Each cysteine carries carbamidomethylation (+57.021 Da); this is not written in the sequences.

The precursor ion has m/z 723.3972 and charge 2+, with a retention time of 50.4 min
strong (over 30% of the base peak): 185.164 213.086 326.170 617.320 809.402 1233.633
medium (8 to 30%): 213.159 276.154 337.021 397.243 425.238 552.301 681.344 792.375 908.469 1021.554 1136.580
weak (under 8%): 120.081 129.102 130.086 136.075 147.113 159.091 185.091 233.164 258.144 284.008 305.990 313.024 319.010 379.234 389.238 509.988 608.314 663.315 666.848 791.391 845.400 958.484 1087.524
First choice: LVPDLVQEYIEK (confidence 0.99)
Elemental formula: C67H108N14O21; Calculated mass: 1444.7813 Da; Mass error: -1.0 ppm; Bond coverage: 11 of 11; Protein: Nicotinamide/nicotinic acid mononucleotide adenylyltransferase 1 (NMNAT1, Q9HAN9); Species: Homo sapiens; Residues the ladder does not order: none
Peak identities: 129.102 y1-H2O, 130.086 y1-NH3, 136.075 imm Y, 147.113 y1, 185.091 int. PD-CO, 185.164 a2, 213.086 int. PD, 213.159 b2, 258.144 y2-H2O, 276.154 y2, 326.170 int. PDL, 389.238 y3, 397.243 a4, 425.238 b4, 552.301 y4, 608.314 y10-H2O++, 617.320 y10++, 666.848 y11++, 681.344 y5, 791.391 y6-H2O, 792.375 y6-NH3, 809.402 y6, 908.469 y7, 1021.554 y8, 1136.580 y9, 1233.633 y10

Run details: This one is from Homo sapiens. Fragmented by HCD.